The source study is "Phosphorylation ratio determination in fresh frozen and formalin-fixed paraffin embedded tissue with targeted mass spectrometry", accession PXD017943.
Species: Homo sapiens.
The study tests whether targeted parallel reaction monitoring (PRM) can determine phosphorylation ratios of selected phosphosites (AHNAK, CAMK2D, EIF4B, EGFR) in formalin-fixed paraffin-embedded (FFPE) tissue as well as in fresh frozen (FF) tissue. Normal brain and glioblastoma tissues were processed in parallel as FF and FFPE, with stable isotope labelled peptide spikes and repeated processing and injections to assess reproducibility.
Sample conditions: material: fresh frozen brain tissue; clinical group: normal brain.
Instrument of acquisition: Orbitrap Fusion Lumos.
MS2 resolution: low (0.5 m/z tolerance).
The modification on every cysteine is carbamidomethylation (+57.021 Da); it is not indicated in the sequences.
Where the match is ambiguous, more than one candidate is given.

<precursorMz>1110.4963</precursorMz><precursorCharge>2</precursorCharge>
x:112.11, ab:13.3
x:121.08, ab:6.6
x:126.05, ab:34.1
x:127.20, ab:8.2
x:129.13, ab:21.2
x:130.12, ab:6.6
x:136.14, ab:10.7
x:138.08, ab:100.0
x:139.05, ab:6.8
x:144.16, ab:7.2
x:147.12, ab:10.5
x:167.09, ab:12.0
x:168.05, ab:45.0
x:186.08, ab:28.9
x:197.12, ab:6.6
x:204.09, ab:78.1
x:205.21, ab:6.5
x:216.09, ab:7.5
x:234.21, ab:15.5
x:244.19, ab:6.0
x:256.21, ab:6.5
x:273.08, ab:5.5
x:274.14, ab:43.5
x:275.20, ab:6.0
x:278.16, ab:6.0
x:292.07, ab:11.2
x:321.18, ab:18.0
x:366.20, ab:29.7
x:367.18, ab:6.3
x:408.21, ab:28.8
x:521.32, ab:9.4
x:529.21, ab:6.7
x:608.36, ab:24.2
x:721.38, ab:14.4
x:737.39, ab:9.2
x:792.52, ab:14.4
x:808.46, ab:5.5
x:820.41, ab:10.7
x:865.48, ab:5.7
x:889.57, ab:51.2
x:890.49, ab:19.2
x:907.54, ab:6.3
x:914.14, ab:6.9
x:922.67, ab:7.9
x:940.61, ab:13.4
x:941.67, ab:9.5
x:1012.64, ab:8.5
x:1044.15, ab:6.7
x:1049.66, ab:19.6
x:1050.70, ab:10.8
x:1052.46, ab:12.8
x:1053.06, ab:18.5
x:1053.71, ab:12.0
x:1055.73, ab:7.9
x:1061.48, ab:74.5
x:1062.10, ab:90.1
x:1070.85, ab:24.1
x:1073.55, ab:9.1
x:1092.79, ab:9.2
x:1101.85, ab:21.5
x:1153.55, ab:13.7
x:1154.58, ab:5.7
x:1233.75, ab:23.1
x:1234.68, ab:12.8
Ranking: {"YNTEGRVS(+79.97)PSPSQESLSSSK": 0.60, "YNTEGRVSPS(+79.97)PSQESLSSSK": 0.35}
These differ only in where the modification sits.
Species: Homo sapiens | Neutral mass: 2218.978 Da
Interpreted peaks (best match): 1061.48 precursor-H3PO4++ | 889.57 b8-H3PO4+ | 408.21 y4+ | 608.36 y6+ | 1233.75 y12+ | 1101.85 precursor-H2O++ | 129.13 y1-H2O+ | 1049.66 y10+ | 890.49 b8-H3PO4+ iso1 | 321.18 y3+ | 234.21 y2+ | 792.52 a7+ | 721.38 b6+ | 1153.55 b10-H2O+ | 1234.68 y12+ iso1 | 1050.70 y10+ iso1 | 820.41 b7+ | 147.12 y1+ | 521.32 y5+ | 737.39 y7+ | 1073.55 b10-H3PO4+ | 216.09 y2-H2O+ | 278.16 b2+ | 865.48 y8+